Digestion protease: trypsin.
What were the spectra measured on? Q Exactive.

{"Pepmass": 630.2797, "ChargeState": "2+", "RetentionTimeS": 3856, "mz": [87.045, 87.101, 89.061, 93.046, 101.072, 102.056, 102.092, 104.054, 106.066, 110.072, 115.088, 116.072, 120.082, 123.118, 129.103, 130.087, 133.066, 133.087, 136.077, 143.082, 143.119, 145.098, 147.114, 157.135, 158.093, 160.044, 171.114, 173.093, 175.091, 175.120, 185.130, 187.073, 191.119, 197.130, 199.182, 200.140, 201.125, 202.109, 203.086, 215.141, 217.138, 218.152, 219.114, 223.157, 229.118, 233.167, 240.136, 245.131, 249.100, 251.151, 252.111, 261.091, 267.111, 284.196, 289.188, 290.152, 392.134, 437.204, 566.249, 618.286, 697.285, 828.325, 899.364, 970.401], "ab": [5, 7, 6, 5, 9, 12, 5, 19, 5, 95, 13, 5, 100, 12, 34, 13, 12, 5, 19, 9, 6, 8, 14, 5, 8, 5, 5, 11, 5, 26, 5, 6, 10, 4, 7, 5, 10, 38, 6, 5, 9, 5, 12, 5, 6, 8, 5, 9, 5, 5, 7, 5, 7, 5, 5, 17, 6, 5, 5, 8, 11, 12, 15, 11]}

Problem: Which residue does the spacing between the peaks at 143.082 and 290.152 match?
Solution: It works out to 147.070, which fits phenylalanine (F) (residue mass 147.068).

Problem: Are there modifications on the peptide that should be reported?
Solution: Negative.

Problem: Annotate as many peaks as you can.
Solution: 175.120 y1; 437.204 y3; 566.249 y4; 697.285 y5; 828.325 y6; 899.364 y7; 970.401 y8; 143.082 b2; 290.152 b3; 158.093 y1-17; 115.088 a2; 392.134 int(MME); 102.056 E immonium; 104.054 M immonium; 120.082 F immonium

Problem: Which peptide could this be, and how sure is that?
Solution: AAFAAMMEMMR - 99%

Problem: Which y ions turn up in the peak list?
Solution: y1, y3, y4, y5, y6, y7 and y8.

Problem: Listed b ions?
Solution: b2 and b3.